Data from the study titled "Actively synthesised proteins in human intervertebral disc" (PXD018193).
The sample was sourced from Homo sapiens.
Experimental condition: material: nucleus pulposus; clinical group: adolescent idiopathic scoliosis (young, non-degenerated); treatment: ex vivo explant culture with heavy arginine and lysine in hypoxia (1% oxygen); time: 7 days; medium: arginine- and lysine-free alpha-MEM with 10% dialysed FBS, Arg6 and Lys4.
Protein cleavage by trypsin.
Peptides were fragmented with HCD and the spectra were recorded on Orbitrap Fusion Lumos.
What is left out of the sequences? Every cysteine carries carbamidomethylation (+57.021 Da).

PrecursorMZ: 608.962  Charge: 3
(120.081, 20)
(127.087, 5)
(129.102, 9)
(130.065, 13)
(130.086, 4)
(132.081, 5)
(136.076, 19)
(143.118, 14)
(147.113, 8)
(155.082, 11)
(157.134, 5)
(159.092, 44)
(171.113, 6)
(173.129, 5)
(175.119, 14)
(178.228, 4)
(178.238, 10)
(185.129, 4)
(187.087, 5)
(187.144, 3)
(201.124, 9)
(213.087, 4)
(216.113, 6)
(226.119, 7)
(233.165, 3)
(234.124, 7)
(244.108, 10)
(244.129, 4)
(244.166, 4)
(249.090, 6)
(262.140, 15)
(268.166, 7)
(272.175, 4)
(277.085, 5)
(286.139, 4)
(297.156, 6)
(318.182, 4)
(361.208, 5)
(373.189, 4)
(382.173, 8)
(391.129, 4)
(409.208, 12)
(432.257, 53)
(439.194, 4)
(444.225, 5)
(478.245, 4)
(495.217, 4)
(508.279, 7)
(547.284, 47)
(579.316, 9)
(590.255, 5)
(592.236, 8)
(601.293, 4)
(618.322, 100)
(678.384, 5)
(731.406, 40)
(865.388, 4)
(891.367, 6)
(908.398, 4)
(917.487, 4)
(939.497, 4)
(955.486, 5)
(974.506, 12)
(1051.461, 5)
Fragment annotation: 175.119 is y1, 432.257 is y4, 547.284 is y5, 618.322 is y6, 731.406 is y7, 917.487 is y8, 974.506 is y9, 171.113 is b2, 286.139 is b3, 908.398 is b8, 601.293 is y6-NH3, 891.367 is b8-NH3, 143.118 is a2, 157.134 is LA-CO internal, 173.129 is SL-CO internal, 185.129 is LA internal, 201.124 is SL internal, 216.113 is GW-CO internal, 244.108 is GW internal, 136.076 is immonium Y, 159.092 is immonium W
Call: GLDK[Carbamyl]CYAGWLADGSLR
Confidence in the match: fairly high
Modified residues: carbamylation on K4 | Monoisotopic mass: 1823.8625 Da | Share of listed intensity explained: 60% | Backbone bonds with an ion: 9 of 15 | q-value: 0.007 | Protein match: Aggrecan core protein (ACAN, P16112) | Organism: Homo sapiens